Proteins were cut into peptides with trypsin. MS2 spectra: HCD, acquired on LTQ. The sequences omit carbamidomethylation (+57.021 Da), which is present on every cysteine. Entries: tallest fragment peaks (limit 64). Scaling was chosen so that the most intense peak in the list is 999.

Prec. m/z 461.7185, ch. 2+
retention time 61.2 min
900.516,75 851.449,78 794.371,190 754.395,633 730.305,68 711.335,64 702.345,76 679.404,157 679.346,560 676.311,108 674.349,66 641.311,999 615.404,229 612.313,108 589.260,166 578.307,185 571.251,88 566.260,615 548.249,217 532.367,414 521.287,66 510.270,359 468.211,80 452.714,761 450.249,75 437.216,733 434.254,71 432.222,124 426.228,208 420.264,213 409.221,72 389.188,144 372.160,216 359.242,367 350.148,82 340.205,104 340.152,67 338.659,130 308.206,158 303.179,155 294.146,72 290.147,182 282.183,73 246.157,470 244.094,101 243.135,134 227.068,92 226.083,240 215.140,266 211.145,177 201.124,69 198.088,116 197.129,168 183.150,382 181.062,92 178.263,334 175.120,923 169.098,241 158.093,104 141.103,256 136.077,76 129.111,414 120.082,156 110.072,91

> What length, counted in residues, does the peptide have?
Residues: 7.

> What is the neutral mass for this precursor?
A neutral mass of 921.422 Da follows from (m/z − 1.00728) × 2.

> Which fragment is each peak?
175.12 → y1 +R
290.15 → y2 +D
437.22 → y3 +F
566.26 → y4 +E
679.35 → y5 +L
794.37 → y6 +D
244.09 → b2 +QD
158.09 → y1-NH3
548.25 → y4-H2O
226.08 → b2-H2O
227.07 → b2-NH3
340.15 → b3-NH3
468.21 → b4-H2O
730.31 → b6-H2O
452.71 → p-H2O^2+
120.08 → immonium F

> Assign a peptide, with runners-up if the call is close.
QDLEFDR (prob. 0.99)
Likely co-fragmented peptide: APIMTAYR/2 at m/z 461.75, with b2 169.10, b3 282.18, y3 409.22, y4 510.27, y5 641.31, y6 754.40, y7 851.45